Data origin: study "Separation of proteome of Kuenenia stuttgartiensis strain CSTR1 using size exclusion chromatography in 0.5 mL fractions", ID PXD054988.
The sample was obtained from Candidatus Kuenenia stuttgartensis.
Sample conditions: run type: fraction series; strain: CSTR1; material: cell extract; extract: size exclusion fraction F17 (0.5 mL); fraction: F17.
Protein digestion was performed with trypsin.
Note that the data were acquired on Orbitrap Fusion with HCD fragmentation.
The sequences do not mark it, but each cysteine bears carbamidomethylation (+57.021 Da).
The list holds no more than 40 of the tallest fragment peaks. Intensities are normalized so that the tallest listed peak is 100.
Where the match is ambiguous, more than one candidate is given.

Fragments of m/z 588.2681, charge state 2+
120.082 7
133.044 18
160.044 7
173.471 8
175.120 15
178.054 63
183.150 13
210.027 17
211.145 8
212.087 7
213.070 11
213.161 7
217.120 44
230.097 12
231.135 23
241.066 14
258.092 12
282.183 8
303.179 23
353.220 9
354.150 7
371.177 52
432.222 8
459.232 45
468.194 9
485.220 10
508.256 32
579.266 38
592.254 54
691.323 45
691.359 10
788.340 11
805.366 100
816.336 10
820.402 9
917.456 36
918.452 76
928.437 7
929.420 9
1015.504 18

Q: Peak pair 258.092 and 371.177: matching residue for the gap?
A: For a gap of 113.085, the match is leucine or isoleucine (L/I), with residue mass 113.084.

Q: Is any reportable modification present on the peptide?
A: None.

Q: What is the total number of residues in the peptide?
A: 9 residues.

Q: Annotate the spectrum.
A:
m/z 175.120: y1
m/z 303.179: y2
m/z 432.222: y3
m/z 592.254: y4
m/z 691.323: y5
m/z 805.366: y6
m/z 918.452: y7
m/z 1015.504: y8
m/z 508.256: y8²⁺
m/z 258.092: b2
m/z 371.177: b3
m/z 485.220: b4
m/z 788.340: y6-NH3
m/z 468.194: b4-NH3
m/z 133.044: a1
m/z 230.097: a2
m/z 579.266: parent-H2O²⁺
m/z 183.150: int(PL-CO)
m/z 211.145: int(PL)

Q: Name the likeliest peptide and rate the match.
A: CPLNVCEQR
Est. probability: 0.99
Competing matches: n/a

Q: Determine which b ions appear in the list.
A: b2, b3 and b4.